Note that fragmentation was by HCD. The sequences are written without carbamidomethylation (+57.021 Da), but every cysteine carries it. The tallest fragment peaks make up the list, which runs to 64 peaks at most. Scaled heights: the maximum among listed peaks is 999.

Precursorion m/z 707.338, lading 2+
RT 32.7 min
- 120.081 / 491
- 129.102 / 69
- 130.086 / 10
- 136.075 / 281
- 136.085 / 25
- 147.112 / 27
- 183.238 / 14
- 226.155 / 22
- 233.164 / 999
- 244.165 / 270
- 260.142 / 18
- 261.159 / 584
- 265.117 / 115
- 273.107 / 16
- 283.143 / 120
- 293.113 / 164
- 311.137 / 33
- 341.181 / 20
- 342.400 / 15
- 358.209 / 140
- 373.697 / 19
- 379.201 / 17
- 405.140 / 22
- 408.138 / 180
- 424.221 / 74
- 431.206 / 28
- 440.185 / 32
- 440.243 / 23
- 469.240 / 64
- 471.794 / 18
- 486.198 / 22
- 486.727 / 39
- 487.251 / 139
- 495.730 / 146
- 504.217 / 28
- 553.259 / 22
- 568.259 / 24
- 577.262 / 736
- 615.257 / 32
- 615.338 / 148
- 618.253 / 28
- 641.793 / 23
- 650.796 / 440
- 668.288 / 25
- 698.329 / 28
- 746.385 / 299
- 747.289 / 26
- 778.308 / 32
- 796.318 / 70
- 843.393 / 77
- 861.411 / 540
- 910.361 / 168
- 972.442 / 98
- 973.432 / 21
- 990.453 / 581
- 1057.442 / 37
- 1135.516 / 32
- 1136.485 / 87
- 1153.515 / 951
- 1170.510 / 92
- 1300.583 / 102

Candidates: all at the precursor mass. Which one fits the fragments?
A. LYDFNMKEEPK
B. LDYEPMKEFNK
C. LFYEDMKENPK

C: LFYEDMKENPK.

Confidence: almost certain
Identified fragments: 120.081: immonium F | 129.102: y1-H2O | 130.086: y1-NH3 | 136.075: immonium Y | 147.112: y1 | 226.155: y2-H2O | 233.164: a2 | 244.165: y2 | 260.142: internal MK | 261.159: b2 | 265.117: internal YE-CO | 283.143: internal FY-CO | 293.113: internal YE | 311.137: internal FY | 341.181: y3-NH3 | 358.209: y3 | 373.697: y6^2 | 408.138: internal YED | 424.221: b3 | 431.206: y7^2 | 469.240: y4-H2O | 486.727: y8-H2O^2 | 487.251: y4 | 495.730: y8^2 | 553.259: b4 | 568.259: y9-H2O^2 | 577.262: y9^2 | 615.338: y5 | 641.793: y10-H2O^2 | 650.796: y10^2 | 668.288: b5 | 698.329: precursor-H2O^2 | 746.385: y6 | 843.393: y7-H2O | 861.411: y7 | 972.442: y8-H2O | 973.432: y8-NH3 | 990.453: y8 | 1136.485: y9-NH3 | 1153.515: y9 | 1170.510: b9 | 1300.583: y10